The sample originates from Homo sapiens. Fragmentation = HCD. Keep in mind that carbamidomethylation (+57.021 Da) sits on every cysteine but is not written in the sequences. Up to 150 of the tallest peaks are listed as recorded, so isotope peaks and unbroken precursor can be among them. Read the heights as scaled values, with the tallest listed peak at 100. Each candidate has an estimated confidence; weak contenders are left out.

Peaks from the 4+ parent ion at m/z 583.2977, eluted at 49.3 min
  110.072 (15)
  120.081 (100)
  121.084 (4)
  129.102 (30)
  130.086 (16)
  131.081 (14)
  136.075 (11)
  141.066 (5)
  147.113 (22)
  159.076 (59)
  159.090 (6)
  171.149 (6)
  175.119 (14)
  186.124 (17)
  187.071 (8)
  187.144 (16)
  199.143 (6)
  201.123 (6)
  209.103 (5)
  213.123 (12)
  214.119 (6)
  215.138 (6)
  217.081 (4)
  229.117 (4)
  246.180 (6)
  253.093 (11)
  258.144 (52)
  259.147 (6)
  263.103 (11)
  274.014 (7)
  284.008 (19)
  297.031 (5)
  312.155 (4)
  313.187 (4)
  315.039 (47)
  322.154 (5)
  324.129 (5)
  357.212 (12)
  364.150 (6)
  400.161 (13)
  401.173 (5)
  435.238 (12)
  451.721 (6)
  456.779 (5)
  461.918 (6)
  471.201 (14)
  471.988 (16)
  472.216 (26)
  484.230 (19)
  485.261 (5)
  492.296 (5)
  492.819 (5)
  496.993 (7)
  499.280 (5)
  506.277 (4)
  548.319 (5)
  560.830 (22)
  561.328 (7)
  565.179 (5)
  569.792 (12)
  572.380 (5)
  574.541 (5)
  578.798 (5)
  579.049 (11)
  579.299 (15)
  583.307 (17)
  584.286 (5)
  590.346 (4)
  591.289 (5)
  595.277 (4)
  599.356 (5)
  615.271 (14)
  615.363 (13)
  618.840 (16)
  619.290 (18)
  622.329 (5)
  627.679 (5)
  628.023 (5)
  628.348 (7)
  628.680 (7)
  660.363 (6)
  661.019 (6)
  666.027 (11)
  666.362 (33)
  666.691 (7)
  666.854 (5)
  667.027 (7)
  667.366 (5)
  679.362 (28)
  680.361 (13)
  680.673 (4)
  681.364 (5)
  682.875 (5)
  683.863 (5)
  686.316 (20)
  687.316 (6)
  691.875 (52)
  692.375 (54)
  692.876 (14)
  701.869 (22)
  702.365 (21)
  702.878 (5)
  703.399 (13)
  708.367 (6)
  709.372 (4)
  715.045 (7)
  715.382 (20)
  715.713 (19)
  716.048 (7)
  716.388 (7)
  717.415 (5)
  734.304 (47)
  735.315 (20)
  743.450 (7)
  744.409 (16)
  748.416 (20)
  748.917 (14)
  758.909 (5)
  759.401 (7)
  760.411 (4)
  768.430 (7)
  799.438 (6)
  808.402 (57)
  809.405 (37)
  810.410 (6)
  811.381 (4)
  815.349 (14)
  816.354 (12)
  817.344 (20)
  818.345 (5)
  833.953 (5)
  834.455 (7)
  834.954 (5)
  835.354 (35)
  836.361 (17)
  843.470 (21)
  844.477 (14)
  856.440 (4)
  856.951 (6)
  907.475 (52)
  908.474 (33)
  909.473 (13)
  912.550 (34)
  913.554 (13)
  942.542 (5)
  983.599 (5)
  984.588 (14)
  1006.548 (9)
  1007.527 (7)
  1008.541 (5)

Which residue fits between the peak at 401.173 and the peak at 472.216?
A gap of 71.043 fits alanine (A), residue mass 71.037.

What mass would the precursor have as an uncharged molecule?
From (m/z − 1.00728) × 4 we get 2329.162 Da.

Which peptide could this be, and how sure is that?
1) ERDAFDTLFDHAPDKLNVVK (confident)

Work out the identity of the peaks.
110.07 [Imm-H]; 120.08 [Imm-F]; 121.08 [Imm-F 13C]; 129.10 [y1-H2O]; 130.09 [y1-NH3]; 147.11 [y1]; 246.18 [y2]; 313.19 [internal-NVV]; 324.13 [internal-DHA]; 357.21 [internal-DKL]; 364.15 [internal-FDT]; 400.16 [internal-FDH]; 401.17 [b3]; 456.78 [y8²⁺]; 471.20 [internal-FDHA]; 472.22 [b4]; 492.30 [y9²⁺]; 499.28 [y13³⁺]; 560.83 [y10²⁺]; 561.33 [y10²⁺ 13C]; 572.38 [y5]; 578.80 [precursor-H2O⁴⁺]; 579.05 [precursor-NH3⁴⁺]; 579.30 [precursor-NH3⁴⁺ 13C]; 591.29 [a5]; 619.29 [b5]; 682.88 [y12-H2O²⁺]; 691.88 [y12²⁺]; 692.38 [y12²⁺ 13C]; 692.88 [y12²⁺ 13C2]; 734.30 [b6]; 748.42 [y13²⁺]; 748.92 [y13²⁺ 13C]; 817.34 [b7-H2O]; 818.35 [b7-H2O 13C]; 835.35 [b7]; 836.36 [b7 13C]; 856.44 [y15²⁺]; 912.55 [y8]; 913.55 [y8 13C]; 983.60 [y9]

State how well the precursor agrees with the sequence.
Calc. m/z 583.2998, error -3.7 ppm.